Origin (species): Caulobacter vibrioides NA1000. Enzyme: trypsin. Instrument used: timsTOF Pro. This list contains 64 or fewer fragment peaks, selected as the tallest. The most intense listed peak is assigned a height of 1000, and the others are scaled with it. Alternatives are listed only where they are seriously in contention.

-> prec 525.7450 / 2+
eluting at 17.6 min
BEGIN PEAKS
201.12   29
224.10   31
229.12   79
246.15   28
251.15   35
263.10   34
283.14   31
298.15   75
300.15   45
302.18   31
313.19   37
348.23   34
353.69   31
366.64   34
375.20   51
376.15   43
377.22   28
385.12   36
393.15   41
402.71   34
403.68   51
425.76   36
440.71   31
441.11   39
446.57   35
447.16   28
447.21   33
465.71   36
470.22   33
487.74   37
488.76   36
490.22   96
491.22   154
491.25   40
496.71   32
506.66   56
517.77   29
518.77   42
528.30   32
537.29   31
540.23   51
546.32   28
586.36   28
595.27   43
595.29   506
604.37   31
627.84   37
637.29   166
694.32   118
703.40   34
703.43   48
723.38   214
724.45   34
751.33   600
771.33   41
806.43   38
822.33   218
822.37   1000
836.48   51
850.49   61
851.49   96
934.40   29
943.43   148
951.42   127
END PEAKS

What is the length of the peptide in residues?
It contains 10 residues.

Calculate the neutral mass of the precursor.
The expression (m/z − 1.00728) × 2 evaluates to 1049.475 Da.

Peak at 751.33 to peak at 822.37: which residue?
Gap of 71.04 observed, consistent with residue mass 71.04 for alanine (A).

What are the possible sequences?
VEAGGFDEAR [near certain, 99%]

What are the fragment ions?
822.37 -> y8, 751.33 -> y7, 637.29 -> y5, 951.42 -> y9, 694.32 -> y6, 490.22 -> y4, 229.12 -> b2, 375.20 -> y3, 263.10 -> internal FD, 246.15 -> y2

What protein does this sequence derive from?
Conserved hypothetical cytosolic protein (CCNA_01109, A0A0H3C8N6), residues 110 to 119.

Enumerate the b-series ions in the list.
b2.